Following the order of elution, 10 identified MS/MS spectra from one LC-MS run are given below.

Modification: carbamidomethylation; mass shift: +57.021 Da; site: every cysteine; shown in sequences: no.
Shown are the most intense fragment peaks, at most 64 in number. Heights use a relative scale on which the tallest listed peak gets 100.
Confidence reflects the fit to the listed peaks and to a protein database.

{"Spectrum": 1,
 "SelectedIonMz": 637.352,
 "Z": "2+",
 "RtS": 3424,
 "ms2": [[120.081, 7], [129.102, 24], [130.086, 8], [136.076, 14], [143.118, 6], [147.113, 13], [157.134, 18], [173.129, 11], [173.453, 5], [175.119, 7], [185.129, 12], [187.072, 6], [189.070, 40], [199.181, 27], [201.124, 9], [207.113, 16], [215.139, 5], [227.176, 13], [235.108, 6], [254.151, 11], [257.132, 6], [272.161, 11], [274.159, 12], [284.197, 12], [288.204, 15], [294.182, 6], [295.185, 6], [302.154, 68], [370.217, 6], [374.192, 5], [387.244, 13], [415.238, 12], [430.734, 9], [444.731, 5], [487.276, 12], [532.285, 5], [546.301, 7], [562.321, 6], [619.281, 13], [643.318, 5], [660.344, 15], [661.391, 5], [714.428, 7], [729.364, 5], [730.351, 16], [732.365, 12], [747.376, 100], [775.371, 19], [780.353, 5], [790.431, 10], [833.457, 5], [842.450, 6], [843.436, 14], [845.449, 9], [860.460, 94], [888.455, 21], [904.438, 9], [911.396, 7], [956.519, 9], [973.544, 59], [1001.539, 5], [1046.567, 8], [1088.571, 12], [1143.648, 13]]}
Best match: ALSILNENRDK isolated at M+1 - confident
Molecular formula: C53H93N17O19 | Monoisotopic mass: 1271.6834 Da
Fragment matches: 129.102 is y1-H2O | 130.086 is y1-NH3 | 147.113 is y1 | 157.134 is a2 | 185.129 is b2 | 254.151 is b3-H2O | 272.161 is b3 | 444.731 is y7^2 | 532.285 is y4 | 643.318 is y5-H2O | 775.371 is y6 | 888.455 is y7 | 1001.539 is y8 | 1088.571 is y9

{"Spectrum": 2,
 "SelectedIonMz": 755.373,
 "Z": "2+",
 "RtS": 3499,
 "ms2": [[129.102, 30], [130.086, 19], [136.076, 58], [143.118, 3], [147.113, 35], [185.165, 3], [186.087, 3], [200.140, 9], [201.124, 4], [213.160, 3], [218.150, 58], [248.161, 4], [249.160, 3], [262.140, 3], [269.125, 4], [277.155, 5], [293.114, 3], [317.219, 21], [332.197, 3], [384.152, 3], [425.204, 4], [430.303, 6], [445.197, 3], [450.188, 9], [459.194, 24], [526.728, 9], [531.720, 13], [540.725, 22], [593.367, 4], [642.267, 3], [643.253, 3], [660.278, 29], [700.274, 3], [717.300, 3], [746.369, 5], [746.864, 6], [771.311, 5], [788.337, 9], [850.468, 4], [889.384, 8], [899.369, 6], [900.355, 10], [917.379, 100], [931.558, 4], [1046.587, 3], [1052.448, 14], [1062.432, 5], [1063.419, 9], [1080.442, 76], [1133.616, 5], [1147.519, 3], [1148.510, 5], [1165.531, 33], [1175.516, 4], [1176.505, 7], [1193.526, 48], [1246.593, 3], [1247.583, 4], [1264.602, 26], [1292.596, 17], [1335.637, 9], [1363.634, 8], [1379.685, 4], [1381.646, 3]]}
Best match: QMREN(deam)GAEYLVAK - fairly confident
Molecular formula: C64H104N18O22S | Monoisotopic mass: 1508.7293 Da
Fragment matches: 129.102 is y1-H2O | 130.086 is y1-NH3 | 136.076 is imm Y | 147.113 is y1 | 185.165 is int LV-CO | 200.140 is y2-H2O | 201.124 is y2-NH3 | 213.160 is int LV | 218.150 is y2 | 249.160 is int YL-CO | 277.155 is int YL | 293.114 is int EY | 317.219 is y3 | 430.303 is y4 | 450.188 is b8-H2O^2 | 459.194 is b8^2 | 531.720 is b9-H2O^2 | 540.725 is b9^2 | 593.367 is y5 | 642.267 is b5-H2O | 643.253 is b5-NH3 | 660.278 is b5 | 700.274 is b6-NH3 | 717.300 is b6 | 746.369 is precursor-H2O^2 | 746.864 is precursor-NH3^2 | 771.311 is b7-NH3 | 788.337 is b7 | 850.468 is y8 | 889.384 is a8 | 899.369 is b8-H2O | 900.355 is b8-NH3 | 917.379 is b8 | 1052.448 is a9 | 1062.432 is b9-H2O | 1063.419 is b9-NH3 | 1080.442 is b9 | 1165.531 is a10 | 1175.516 is b10-H2O | 1176.505 is b10-NH3 | 1193.526 is b10 | 1264.602 is a11 | 1292.596 is b11 | 1335.637 is a12 | 1363.634 is b12

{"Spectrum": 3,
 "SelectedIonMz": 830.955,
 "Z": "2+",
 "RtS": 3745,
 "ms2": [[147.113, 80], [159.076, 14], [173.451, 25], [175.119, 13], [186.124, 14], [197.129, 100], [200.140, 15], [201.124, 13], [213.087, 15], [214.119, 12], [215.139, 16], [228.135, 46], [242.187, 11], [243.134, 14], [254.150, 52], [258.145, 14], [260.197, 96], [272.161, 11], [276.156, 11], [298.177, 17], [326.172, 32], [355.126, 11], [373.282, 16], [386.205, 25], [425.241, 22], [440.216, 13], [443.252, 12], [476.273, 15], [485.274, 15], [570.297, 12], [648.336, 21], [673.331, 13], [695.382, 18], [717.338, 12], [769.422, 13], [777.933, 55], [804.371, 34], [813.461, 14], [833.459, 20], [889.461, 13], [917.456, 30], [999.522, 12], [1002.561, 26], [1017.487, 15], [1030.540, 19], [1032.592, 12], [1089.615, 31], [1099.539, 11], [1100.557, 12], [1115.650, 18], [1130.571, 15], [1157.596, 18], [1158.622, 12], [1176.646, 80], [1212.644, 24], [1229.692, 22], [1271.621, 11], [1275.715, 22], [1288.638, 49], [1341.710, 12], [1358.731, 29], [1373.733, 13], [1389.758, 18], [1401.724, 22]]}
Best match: GTINVSGGK(me)GNTGMILK - fairly confident
Molecular formula: C70H125N21O23S | Monoisotopic mass: 1659.8978 Da
Fragment matches: 147.113 is y1 | 159.076 is b2 | 186.124 is int NV-CO | 197.129 is int TI-H2O | 200.140 is int GK(me) | 214.119 is int NV | 215.139 is int TI | 228.135 is int IN | 242.187 is y2-H2O | 254.150 is b3-H2O | 260.197 is y2 | 272.161 is b3 | 373.282 is y3 | 386.205 is b4 | 485.274 is b5 | 570.297 is b13-H2O^2 | 695.382 is y14^2 | 833.459 is y8 | 999.522 is b11 | 1032.592 is y10 | 1089.615 is y11 | 1157.596 is b13 | 1176.646 is y12 | 1271.621 is b14-NH3 | 1275.715 is y13 | 1288.638 is b14 | 1373.733 is a15 | 1389.758 is y14 | 1401.724 is b15

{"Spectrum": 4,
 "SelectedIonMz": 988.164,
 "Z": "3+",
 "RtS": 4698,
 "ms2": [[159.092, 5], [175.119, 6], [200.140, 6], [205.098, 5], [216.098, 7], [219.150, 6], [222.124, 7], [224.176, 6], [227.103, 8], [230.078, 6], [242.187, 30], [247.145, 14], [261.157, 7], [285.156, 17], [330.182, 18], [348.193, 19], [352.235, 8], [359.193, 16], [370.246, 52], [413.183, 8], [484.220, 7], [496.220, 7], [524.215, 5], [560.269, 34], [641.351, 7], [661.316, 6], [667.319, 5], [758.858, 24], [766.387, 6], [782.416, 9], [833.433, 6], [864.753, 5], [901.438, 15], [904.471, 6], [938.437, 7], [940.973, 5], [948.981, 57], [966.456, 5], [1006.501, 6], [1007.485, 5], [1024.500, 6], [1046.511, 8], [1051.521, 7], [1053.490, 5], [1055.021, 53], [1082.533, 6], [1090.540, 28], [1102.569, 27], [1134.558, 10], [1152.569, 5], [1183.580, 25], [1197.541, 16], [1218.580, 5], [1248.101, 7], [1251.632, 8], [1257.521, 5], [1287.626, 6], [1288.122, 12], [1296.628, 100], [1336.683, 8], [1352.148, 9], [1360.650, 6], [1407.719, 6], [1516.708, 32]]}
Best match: LKQPEWAPDFGERAPHPTAGVTAIGCR isolated at M+1 - confident
Molecular formula: C131H201N39O38S | Monoisotopic mass: 2960.4715 Da
Fragment matches: 159.092 is imm W | 175.119 is y1 | 205.098 is int FG | 224.176 is b2-H2O | 227.103 is int PE | 242.187 is b2 | 352.235 is b3-H2O | 370.246 is b3 | 413.183 is int PEW | 484.220 is int PEWA | 782.416 is b6 | 833.433 is y8 | 864.753 is y24^3 | 904.471 is y9 | 948.981 is y18^2 | 1006.501 is y19^2 | 1046.511 is y20-NH3^2 | 1055.021 is y20^2 | 1090.540 is y21^2 | 1102.569 is y11 | 1134.558 is b21-NH3^2 | 1183.580 is y22^2 | 1248.101 is y23^2 | 1287.626 is y24-H2O^2 | 1288.122 is y24-NH3^2 | 1296.628 is y24^2 | 1336.683 is y13 | 1352.148 is y25-NH3^2 | 1360.650 is y25^2 | 1407.719 is y14

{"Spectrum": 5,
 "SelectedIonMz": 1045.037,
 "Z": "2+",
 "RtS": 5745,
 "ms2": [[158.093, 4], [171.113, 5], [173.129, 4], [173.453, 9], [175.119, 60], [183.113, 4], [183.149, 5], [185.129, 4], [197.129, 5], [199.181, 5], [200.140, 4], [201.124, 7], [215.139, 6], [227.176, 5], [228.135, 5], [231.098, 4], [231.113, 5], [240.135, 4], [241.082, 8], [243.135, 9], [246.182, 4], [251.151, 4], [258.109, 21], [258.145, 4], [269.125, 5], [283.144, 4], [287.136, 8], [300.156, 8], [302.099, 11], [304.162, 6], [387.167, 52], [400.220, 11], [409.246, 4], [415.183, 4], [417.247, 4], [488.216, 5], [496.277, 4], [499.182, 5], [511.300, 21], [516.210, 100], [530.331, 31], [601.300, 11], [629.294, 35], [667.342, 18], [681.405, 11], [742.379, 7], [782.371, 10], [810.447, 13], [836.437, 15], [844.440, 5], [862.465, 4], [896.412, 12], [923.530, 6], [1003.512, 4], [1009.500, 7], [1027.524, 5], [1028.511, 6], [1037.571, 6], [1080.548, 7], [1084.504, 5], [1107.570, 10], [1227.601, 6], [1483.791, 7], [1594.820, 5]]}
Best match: KVTEGSLFFAINN(deam)GNSYVK - fairly confident
Molecular formula: C95H145N23O30 | Monoisotopic mass: 2088.0528 Da
Fragment matches: 246.182 is y2 | 409.246 is y3 | 496.277 is y4 | 667.342 is y6 | 782.371 is y7 | 862.465 is b8 | 896.412 is y8 | 1009.500 is y9 | 1227.601 is y11

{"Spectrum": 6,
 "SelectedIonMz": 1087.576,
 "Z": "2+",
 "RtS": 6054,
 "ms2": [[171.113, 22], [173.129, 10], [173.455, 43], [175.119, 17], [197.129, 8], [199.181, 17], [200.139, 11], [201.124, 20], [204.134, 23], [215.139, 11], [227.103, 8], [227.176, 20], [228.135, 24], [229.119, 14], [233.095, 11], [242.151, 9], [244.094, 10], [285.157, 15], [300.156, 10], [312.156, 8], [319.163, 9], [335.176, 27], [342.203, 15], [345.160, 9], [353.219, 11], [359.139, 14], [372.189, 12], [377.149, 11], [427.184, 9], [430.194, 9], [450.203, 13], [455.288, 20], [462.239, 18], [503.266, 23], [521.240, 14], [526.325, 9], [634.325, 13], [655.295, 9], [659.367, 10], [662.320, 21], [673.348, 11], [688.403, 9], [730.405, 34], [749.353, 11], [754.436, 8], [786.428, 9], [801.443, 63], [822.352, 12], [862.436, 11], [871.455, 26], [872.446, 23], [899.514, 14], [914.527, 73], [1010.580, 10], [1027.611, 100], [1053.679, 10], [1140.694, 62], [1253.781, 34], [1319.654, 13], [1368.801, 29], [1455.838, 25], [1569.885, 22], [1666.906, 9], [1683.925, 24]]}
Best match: MTSGLNNSDLIILAARPAMGK isolated at M+1 - confident
Molecular formula: C92H161N27O29S2 | Monoisotopic mass: 2172.1395 Da
Fragment matches: 171.113 is int GL | 199.181 is int LI-CO | 200.139 is int LN-CO | 201.124 is int DL-CO | 204.134 is y2 | 227.176 is int LI | 228.135 is int LN | 229.119 is int DL | 233.095 is b2 | 285.157 is int GLN | 335.176 is y3 | 342.203 is int DLI | 359.139 is b4-H2O | 372.189 is int SGLN | 377.149 is b4 | 430.194 is int NSDL | 455.288 is int DLII | 503.266 is y5 | 659.367 is y6 | 730.405 is y7 | 801.443 is y8 | 914.527 is y9 | 1010.580 is y10-NH3 | 1027.611 is y10 | 1140.694 is y11 | 1253.781 is y12 | 1368.801 is y13 | 1455.838 is y14 | 1569.885 is y15 | 1666.906 is y16-NH3 | 1683.925 is y16

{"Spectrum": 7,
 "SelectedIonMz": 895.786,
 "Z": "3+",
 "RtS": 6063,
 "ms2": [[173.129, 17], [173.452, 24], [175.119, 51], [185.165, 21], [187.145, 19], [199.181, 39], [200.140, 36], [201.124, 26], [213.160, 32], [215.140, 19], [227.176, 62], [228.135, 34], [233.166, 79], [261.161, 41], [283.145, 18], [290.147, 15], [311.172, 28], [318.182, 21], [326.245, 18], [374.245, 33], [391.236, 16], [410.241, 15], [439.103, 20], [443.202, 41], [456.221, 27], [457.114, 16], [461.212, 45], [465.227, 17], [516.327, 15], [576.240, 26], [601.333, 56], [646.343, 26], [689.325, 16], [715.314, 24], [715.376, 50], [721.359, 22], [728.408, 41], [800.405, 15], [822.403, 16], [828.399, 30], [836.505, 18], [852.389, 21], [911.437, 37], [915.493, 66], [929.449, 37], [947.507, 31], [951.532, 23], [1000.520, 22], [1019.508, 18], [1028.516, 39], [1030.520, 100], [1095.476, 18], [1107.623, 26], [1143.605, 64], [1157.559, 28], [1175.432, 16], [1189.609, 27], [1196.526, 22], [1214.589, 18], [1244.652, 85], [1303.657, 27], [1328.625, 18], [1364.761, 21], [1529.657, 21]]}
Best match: NRGN(deam)GGGTLTVEGNLTIDSINPLTDR - fairly confident / N(deam)RGNGGGTLTVEGNLTIDSINPLTDR - doubtful
The site of the modification is ambiguous.
Molecular formula: C110H185N35O43 | Monoisotopic mass: 2684.3366 Da
Fragment matches, assuming the first: 173.129 is int TV-CO | 175.119 is y1 | 187.145 is int TL-CO | 200.140 is int NL-CO | 201.124 is int TV | 215.140 is int TL | 228.135 is int NL | 290.147 is y2 | 443.202 is b4 | 456.221 is b10-H2O^2 | 465.227 is b10^2 | 601.333 is y5 | 715.314 is b8 | 715.376 is y6 | 721.359 is b15^2 | 800.405 is a9 | 828.399 is b9 | 911.437 is b10-H2O | 915.493 is y8 | 929.449 is b10 | 1000.520 is a11 | 1028.516 is b11 | 1030.520 is y9 | 1143.605 is y10 | 1157.559 is b12 | 1189.609 is b24-H2O^2 | 1214.589 is b13 | 1244.652 is y11 | 1328.625 is b14

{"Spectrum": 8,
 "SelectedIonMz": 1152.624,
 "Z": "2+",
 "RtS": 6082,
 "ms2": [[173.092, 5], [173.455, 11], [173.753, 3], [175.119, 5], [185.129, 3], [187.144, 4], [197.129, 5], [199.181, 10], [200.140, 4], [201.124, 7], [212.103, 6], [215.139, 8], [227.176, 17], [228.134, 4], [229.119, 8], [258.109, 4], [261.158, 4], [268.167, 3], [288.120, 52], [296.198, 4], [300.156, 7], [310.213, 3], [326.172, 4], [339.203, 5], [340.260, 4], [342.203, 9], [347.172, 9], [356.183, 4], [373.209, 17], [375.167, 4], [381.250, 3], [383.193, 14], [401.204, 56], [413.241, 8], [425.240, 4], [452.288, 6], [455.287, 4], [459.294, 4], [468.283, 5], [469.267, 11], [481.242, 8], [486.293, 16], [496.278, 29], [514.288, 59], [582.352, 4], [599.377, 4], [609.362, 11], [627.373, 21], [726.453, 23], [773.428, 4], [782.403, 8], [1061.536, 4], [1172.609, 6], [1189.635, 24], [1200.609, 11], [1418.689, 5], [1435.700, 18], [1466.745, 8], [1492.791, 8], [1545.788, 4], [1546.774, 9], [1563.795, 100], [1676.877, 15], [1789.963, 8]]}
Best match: TADLIIIPGGYPGYVNLRENK isolated at M+1 - confident
Molecular formula: C105H167N27O31 | Monoisotopic mass: 2302.2321 Da
Fragment matches: 173.092 is b2 | 199.181 is int LI-CO | 200.140 is int NL-CO | 201.124 is int DL-CO | 212.103 is int PGG | 227.176 is int LI | 228.134 is int NL | 229.119 is int DL | 261.158 is y2 | 268.167 is int IPG | 288.120 is b3 | 300.156 is int ADL | 340.260 is int LII | 342.203 is int DLI | 373.209 is a4 | 375.167 is int PGGY | 381.250 is int IIPG | 383.193 is b4-H2O | 401.204 is b4 | 413.241 is int ADLI | 455.287 is int DLII | 486.293 is a5 | 496.278 is b5-H2O | 514.288 is b5 | 599.377 is a6 | 609.362 is b6-H2O | 627.373 is b6 | 773.428 is y6 | 782.403 is y14^2 | 1172.609 is y10-NH3 | 1189.635 is y10 | 1466.745 is y13 | 1545.788 is y14-H2O | 1546.774 is y14-NH3 | 1563.795 is y14 | 1676.877 is y15 | 1789.963 is y16

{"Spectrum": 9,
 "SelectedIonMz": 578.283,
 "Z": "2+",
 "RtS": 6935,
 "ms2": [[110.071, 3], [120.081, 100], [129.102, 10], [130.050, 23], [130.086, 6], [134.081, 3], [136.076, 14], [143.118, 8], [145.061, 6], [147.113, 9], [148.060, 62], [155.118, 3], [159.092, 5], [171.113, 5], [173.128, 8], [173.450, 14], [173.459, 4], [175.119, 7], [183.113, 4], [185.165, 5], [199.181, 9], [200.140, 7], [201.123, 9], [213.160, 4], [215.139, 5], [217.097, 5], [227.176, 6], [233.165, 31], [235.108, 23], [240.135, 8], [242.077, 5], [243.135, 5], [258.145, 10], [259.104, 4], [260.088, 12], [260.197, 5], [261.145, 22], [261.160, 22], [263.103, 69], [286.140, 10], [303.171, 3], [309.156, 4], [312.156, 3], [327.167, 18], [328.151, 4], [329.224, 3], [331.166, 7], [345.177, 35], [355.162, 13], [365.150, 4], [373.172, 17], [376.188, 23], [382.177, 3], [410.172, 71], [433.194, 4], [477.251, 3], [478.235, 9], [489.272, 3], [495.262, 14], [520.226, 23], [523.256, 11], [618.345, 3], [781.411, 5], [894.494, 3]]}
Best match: FDFLISN(deam)GLE - fairly confident
Molecular formula: C54H78N10O18 | Monoisotopic mass: 1154.5496 Da
Fragment matches: 120.081 is imm F | 130.050 is y1-H2O | 143.118 is int GL-CO | 148.060 is y1 | 171.113 is int GL | 173.128 is int IS-CO | 183.113 is int IS-H2O | 199.181 is int LI-CO | 201.123 is int IS | 227.176 is int LI | 233.165 is int FL-CO | 235.108 is a2 | 242.077 is int SN(deam)G-H2O | 243.135 is y2-H2O | 260.088 is int SN(deam)G | 261.145 is y2 | 261.160 is int FL | 263.103 is b2 | 286.140 is int N(deam)GL | 373.172 is int ISN(deam)G | 376.188 is int DFL | 382.177 is a3 | 410.172 is b3 | 433.194 is y4 | 489.272 is int DFLI | 495.262 is a4 | 520.226 is y5 | 523.256 is b4

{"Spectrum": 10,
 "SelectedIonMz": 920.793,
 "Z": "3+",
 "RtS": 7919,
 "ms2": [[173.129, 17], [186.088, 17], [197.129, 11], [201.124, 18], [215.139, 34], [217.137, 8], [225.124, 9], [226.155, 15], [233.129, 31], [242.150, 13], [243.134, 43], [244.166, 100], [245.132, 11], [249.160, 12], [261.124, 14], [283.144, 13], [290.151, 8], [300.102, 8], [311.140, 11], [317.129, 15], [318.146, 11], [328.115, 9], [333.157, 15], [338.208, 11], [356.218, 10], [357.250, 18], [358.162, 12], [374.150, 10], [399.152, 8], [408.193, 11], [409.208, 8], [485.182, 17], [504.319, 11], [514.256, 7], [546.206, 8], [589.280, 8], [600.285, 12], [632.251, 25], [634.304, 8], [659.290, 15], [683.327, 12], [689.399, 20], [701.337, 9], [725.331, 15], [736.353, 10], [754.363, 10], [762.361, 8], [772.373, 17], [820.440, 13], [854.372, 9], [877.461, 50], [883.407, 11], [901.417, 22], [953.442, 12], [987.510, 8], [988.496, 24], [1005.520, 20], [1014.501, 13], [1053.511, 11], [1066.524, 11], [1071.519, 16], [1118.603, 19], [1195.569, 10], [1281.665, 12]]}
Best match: ELLEDTAELGPYFYIQGMGQFLPK isolated at M+1 - confident
Molecular formula: C129H191N27O38S | Monoisotopic mass: 2758.3564 Da
Fragment matches: 186.088 is int QG | 215.139 is a2 | 225.124 is b2-H2O | 226.155 is y2-H2O | 233.129 is int PY-CO | 242.150 is int IQ | 243.134 is b2 | 244.166 is y2 | 261.124 is int PY | 283.144 is int YF-CO | 311.140 is int YF | 317.129 is int QGM | 318.146 is int GPY | 333.157 is int GQF | 338.208 is b3-H2O | 356.218 is b3 | 357.250 is y3 | 358.162 is int LED | 374.150 is int QGMG | 408.193 is int PYF | 504.319 is y4 | 600.285 is b5 | 683.327 is b6-H2O | 689.399 is y6 | 701.337 is b6 | 754.363 is b7-H2O | 772.373 is b7 | 820.440 is y7 | 877.461 is y8 | 883.407 is b8-H2O | 901.417 is b8 | 988.496 is y9-NH3 | 1005.520 is y9 | 1014.501 is b9 | 1053.511 is b10-H2O | 1071.519 is b10 | 1118.603 is y10 | 1281.665 is y11

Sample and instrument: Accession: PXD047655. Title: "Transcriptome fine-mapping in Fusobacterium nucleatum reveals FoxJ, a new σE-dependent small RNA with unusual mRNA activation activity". This one is from Fusobacterium nucleatum subsp. nucleatum ATCC 23726. The proteins underwent trypsin digestion. Acquisition details: instrument Orbitrap Fusion, fragmentation HCD.